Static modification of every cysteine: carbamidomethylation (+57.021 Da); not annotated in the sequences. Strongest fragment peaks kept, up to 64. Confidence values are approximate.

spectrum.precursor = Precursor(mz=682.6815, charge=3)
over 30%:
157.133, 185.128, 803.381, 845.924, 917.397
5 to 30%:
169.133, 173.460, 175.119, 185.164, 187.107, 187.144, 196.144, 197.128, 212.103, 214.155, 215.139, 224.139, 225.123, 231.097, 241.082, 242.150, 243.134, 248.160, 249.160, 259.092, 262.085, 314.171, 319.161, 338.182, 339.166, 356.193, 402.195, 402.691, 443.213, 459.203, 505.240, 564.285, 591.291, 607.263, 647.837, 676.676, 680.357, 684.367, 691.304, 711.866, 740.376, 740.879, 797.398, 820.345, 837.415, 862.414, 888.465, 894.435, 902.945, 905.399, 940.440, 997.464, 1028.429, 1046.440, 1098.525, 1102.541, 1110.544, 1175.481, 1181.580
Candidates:
- QLNPNGGAIALGHPVGASGCR | 0.99
Chemical formula: C85H140N30O27S
Bond coverage: 13 of 20
Precursor neutral mass: 2045.023 Da
Labelled peaks: 157.133: AI-28 internal, 169.133: PV-28 internal, 175.119: y1, 185.128: AI internal, 197.128: PV internal, 212.103: NP internal, 214.155: a2, 224.139: b2-18, 225.123: b2-17, 231.097: y4-18^2+, 242.150: b2, 338.182: b3-18, 339.166: b3-17, 356.193: b3, 402.195: y8^2+, 564.285: y18^3+, 591.291: y12^2+, 607.263: y6, 647.837: y13^2+, 676.676: p-18^3+, 711.866: y15^2+, 740.376: y16^2+, 740.879: y16^2+ 13C, 797.398: y17^2+, 803.381: y8, 837.415: y18-17^2+, 845.924: y18^2+, 894.435: y19-17^2+, 902.945: y19^2+, 940.440: y9, 997.464: y10, 1110.544: y11, 1181.580: y12

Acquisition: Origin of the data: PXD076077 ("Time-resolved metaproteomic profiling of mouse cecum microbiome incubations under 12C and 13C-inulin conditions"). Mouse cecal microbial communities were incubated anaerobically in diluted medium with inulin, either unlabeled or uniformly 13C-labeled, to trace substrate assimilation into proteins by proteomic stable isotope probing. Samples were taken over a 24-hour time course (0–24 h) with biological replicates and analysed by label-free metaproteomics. Proteolytic enzyme: trypsin. Setup: Orbitrap Fusion, HCD.